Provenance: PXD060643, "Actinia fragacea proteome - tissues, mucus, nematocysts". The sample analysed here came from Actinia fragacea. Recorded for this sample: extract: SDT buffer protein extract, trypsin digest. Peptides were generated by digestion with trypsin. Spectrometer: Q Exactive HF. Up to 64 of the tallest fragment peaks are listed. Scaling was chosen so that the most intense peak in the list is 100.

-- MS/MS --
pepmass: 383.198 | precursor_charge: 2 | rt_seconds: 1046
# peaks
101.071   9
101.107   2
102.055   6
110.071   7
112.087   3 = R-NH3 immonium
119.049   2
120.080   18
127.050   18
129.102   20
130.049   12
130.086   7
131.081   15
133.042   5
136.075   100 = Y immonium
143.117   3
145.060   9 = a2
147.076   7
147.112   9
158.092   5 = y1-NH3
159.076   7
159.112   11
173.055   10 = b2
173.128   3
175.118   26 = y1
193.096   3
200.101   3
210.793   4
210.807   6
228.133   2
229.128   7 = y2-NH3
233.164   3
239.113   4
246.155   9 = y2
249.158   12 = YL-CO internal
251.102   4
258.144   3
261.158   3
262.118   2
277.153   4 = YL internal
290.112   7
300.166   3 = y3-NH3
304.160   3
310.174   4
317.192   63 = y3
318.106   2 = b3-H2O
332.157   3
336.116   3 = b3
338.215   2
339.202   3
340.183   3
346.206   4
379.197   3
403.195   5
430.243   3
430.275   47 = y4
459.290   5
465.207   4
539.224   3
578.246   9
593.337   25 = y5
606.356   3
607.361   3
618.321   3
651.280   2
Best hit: GDYLAAR, probability 95%
Calculated monoisotopic mass: 764.3817 Da; Explained intensity: 55%; Bonds covered: 5 of 6; Precursor neutral mass: 764.381 Da